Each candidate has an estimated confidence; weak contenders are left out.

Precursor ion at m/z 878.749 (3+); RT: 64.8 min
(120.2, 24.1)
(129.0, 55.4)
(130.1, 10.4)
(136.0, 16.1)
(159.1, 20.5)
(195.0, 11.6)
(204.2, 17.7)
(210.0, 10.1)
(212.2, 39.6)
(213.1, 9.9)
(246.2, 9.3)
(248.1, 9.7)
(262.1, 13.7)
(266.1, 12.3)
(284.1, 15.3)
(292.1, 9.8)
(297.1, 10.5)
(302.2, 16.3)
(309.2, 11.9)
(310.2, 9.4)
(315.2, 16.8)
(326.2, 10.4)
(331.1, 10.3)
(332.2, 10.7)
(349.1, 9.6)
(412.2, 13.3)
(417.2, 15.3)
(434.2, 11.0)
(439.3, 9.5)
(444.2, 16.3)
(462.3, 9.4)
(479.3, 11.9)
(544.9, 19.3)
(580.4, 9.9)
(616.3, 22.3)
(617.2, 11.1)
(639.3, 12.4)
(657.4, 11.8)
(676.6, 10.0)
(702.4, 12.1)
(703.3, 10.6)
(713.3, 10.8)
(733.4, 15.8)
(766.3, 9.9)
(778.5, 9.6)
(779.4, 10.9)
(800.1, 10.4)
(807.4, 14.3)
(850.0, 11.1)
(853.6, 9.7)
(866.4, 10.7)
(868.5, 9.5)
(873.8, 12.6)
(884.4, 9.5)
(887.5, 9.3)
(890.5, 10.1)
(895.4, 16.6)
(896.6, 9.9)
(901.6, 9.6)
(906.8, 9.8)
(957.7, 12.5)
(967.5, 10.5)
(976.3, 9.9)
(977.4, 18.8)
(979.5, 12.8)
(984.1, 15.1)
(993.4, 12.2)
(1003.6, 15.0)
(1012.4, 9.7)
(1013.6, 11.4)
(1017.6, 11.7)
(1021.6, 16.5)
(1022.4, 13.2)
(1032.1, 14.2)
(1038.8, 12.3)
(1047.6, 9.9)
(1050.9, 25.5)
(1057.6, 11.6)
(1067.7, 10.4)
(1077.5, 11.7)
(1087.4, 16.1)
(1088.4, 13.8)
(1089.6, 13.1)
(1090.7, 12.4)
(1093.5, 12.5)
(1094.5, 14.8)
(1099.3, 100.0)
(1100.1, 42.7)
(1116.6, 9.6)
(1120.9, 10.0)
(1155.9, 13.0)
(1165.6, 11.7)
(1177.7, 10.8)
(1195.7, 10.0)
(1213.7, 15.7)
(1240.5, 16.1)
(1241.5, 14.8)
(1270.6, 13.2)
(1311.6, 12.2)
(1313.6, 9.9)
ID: TGCSLMGASVDSTLAFNTYVHFQGK
Confidence: 0.99
Could also be: none
Chemical formula: C115H176N30O37S2
Calculated mass: 2633.2254 Da
Bond coverage: 14 of 24
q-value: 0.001
Taxon: Homo sapiens
Measured neutral mass: 2633.225 Da
Residues the ladder does not order: T1-G2, G7-A8, S9-L14, T18-V20, G24-K25
Annotation: 204.2 is y2, 332.2 is y3, 479.3 is y4, 616.3 is y5, 979.5 is y8, 1093.5 is y9, 1240.5 is y10, 1311.6 is y11, 957.7 is y17^2+, 1021.6 is y19^2+, 159.1 is b2, 262.1 is b3, 349.1 is b4, 462.3 is b5, 129.0 is y1-18, 331.1 is b4-18, 444.2 is b5-18, 120.2 is imm F, 136.0 is imm Y, 617.2 is y5 isotope, 1241.5 is y10 isotope

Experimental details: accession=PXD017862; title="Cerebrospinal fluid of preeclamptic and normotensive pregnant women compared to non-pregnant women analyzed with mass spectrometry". The sample material stems from Homo sapiens. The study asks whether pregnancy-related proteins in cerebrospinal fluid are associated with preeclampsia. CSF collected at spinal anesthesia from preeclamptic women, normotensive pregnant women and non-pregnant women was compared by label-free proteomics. Experimental condition: material: cerebrospinal fluid. Proteins were subjected to digestion with trypsin. Peptides were fragmented with HCD and the spectra were recorded on Orbitrap Fusion Lumos. MS2 resolution: low (0.5 m/z tolerance).